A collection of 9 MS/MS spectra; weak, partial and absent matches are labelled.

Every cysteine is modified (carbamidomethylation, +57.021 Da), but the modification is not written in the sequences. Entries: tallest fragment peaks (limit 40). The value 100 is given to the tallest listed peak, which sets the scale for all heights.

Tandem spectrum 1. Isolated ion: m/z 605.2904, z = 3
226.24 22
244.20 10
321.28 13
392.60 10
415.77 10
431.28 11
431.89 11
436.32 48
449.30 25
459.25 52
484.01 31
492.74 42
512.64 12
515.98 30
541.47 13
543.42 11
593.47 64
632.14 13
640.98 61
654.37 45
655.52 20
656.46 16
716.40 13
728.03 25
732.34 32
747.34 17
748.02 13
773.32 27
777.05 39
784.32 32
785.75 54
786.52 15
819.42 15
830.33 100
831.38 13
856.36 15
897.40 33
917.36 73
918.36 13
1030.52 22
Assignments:
mz,ion
321.28,y3+
436.32,y4+
716.40,y6+
773.32,y7+
830.33,y8+
415.77,y8++
917.36,y9+
459.25,y9++
1030.52,y10+
515.98,y10++
244.20,b2+
543.42,b5+
784.32,b7+
392.60,b7++
897.40,b8+
449.30,b8++
492.74,b9++
747.34,b14++
819.42,y9-H3PO4+
226.24,b2-H2O+
484.01,b9-H2O++
640.98,b13-H3PO4++
785.75,y15++ or b16-H3PO4++
831.38,y8+ isotope
918.36,y9+ isotope
Proposed peptide: DKPTTLQLSGGS[+79.9663]IDSSK (good)

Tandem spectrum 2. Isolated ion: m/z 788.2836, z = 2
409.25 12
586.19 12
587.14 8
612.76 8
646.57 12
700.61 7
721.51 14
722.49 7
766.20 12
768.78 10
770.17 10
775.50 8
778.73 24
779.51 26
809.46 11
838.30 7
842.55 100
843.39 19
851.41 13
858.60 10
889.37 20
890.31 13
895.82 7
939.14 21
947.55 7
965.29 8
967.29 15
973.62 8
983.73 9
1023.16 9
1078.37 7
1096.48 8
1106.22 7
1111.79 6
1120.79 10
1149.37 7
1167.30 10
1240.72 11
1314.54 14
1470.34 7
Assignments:
mz,ion
838.30,y7+
967.29,y8+
1096.48,y9+
1167.30,y10+
1314.54,y11+
409.25,b3+
1240.72,b10+
1470.34,b12+
1078.37,y9-H2O+
1149.37,y10-H2O+
965.29,b8-NH3+
779.51,precursor-H2O++
Proposed peptide: NFFAEEDEEEDDS (firm)

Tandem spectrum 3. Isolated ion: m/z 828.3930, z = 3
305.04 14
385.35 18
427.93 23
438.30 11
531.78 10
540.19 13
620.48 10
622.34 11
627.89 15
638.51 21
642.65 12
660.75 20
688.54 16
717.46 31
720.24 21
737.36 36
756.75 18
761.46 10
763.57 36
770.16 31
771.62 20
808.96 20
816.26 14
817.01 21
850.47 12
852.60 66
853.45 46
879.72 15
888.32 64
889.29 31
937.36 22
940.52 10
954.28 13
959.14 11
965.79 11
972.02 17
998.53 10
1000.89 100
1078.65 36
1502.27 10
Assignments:
mz,ion
1078.65,y9+
808.96,y14++
852.60,y15++
888.32,y16++
972.02,y18++
1000.89,y19++
720.24,y21+++
816.26,b17++
385.35,b10-H3PO4++
540.19,b7-H3PO4+ or y9++
Proposed peptide: T[+79.9663]GSGTGPAASGKPQQPQQPQQQPK (tentative) / TGS[+79.9663]GTGPAASGKPQQPQQPQQQPK (tentative) / TGSGT[+79.9663]GPAASGKPQQPQQPQQQPK (speculative)
The doubt is over which residue is modified.

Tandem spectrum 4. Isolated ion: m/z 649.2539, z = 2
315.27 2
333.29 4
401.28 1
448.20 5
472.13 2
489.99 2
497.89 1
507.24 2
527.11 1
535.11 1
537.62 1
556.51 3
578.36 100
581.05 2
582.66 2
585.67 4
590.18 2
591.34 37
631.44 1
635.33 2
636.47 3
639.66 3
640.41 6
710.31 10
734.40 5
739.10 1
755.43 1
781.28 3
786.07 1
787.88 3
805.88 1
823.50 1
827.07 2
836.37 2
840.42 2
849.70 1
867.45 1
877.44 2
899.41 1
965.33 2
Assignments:
mz,ion
333.29,y3+
448.20,y4+
710.31,y6+
781.28,y7+
315.27,y3-H2O+
640.41,precursor-H2O++
Proposed peptide: TS[+79.9663]M[+15.9949]TAYVDEGK (tentative) / T[+79.9663]SM[+15.9949]TAYVDEGK (speculative) / TSM[+15.9949]T[+79.9663]AYVDEGK (speculative)
The doubt is over which residue is modified.

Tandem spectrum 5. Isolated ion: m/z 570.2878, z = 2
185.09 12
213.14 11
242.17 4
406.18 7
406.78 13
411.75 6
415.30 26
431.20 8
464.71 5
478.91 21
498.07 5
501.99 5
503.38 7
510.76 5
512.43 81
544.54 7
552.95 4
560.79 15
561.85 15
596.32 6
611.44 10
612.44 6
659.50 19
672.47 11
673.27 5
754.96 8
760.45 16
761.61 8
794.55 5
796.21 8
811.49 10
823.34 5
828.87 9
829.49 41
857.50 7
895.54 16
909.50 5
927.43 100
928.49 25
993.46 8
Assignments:
mz,ion
431.20,y4+
659.50,y6+
760.45,y7+
927.43,y8+
213.14,b2+
596.32,b5+
823.34,b7+
993.46,b9+
829.49,y8-H3PO4+
909.50,y8-H2O+
415.30,y8-H3PO4++
611.44,b6-H3PO4+
895.54,b9-H3PO4+
185.09,a2+
761.61,y7+ isotope
928.49,y8+ isotope
Proposed peptide: VLS[+79.9663]TDINAVK (good)

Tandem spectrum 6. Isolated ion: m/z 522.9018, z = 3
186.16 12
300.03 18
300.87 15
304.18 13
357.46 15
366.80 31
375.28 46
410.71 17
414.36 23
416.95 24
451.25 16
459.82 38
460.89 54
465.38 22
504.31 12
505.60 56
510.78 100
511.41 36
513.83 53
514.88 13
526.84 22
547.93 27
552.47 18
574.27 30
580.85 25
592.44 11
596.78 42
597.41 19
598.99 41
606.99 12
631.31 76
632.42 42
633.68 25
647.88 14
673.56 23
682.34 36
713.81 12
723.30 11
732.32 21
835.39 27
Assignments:
mz,ion
304.18,y2+
375.28,y3+
574.27,y5+
631.31,y6+
732.32,y7+
366.80,y7++
186.16,b2+
835.39,b9+
596.78,b13++
414.36,y8-H2O++
526.84,y11-H2O++
598.99,y13-H3PO4++
459.82,b10-H2O++
552.47,b12-H2O++
547.93,b13-H3PO4++
647.88,y13++ or b15-H3PO4++
Proposed peptide: NASGS[+79.9663]GPALTGQAAER (fair) / NAS[+79.9663]GSGPALTGQAAER (speculative)
The doubt is over which residue is modified.

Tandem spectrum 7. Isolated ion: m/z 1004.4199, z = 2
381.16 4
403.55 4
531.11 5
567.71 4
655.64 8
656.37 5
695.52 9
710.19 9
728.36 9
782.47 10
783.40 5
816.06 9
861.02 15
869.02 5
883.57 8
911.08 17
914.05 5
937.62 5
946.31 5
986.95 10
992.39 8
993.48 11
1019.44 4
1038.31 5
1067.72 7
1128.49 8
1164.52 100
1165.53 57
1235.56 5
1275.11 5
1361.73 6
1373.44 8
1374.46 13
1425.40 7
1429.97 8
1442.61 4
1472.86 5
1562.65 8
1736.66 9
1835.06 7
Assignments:
mz,ion
403.55,y3+
695.52,y5+
782.47,y6+
883.57,y7+
1067.72,y9+
1164.52,y10+
1235.56,y11+
1562.65,y13+
861.02,y15++
1038.31,b10+
1442.61,b14+
1128.49,b12-H3PO4+
783.40,y6+ isotope
1165.53,y10+ isotope
Proposed peptide: TSVSACS[+79.9663]APPSTSEYVER (good) / TSVS[+79.9663]ACSAPPSTSEYVER (speculative)
The doubt is over which residue is modified.

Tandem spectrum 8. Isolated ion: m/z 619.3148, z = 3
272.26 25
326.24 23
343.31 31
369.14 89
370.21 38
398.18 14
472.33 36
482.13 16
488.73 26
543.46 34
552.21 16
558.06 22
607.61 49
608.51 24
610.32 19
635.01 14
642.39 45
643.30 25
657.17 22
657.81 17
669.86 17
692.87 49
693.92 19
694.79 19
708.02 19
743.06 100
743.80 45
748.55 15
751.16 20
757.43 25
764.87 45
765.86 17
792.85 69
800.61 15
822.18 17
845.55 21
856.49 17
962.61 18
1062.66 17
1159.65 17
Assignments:
mz,ion
272.26,y2+
343.31,y3+
472.33,y4+
543.46,y5+
642.39,y6+
552.21,b5+
845.55,b8+
607.61,b13++
657.81,b14++
692.87,b15++
757.43,b16++
326.24,y3-NH3+
748.55,b16-H2O++
643.30,y6+ isotope
Proposed peptide: SSS[+79.9663]PLPPVAAGAVVAEAPR (fair) / SS[+79.9663]SPLPPVAAGAVVAEAPR (speculative) / S[+79.9663]SSPLPPVAAGAVVAEAPR (speculative)
The doubt is over which residue is modified.

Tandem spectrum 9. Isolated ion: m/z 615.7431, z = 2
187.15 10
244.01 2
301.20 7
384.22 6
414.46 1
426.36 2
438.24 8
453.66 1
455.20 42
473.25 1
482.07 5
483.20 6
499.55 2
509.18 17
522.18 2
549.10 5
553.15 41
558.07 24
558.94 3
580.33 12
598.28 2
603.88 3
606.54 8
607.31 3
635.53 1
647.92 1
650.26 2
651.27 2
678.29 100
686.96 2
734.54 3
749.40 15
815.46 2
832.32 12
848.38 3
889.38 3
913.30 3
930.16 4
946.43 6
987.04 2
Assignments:
mz,ion
187.15,y2+
244.01,y3+
301.20,y4+
678.29,y7+
749.40,y8+
482.07,b4+
553.15,b5+
650.26,b6+
930.16,b8+
483.20,y6-H3PO4+
580.33,y7-H3PO4+
651.27,y8-H3PO4+
384.22,b4-H3PO4+
455.20,b5-H3PO4+
832.32,b8-H3PO4+
913.30,b8-NH3+
889.38,b9-H3PO4+
946.43,b10-H3PO4+
606.54,precursor-H2O++
Proposed peptide: S[+79.9663]LSNAPS[+79.9663]LGGPA (tentative) / SLS[+79.9663]NAPS[+79.9663]LGGPA (tentative)
The doubt is over which residue is modified.

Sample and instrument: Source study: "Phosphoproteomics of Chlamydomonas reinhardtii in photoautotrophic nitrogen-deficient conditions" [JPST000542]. Enzyme used for proteolysis: trypsin. The measurements were made on LTQ Orbitrap. Expect fragment mass errors of up to 0.5 m/z.